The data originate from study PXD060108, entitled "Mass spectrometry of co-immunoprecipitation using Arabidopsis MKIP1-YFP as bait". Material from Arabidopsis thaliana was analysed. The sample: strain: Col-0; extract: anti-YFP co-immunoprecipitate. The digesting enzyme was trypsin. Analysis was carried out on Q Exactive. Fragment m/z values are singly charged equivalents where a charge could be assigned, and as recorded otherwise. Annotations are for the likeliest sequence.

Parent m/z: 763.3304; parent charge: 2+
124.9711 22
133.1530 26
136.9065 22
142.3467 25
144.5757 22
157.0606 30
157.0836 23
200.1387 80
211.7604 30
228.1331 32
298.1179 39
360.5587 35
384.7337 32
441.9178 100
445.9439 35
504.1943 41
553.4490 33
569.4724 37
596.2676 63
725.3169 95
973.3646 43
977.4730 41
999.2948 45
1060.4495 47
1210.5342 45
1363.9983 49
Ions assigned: 725.3169 y7; 596.2676 y6; 1210.5342 y12; 298.1179 b2-H2O
Peptide candidates:
1. EWAEDGIEGSGGYR (0.60)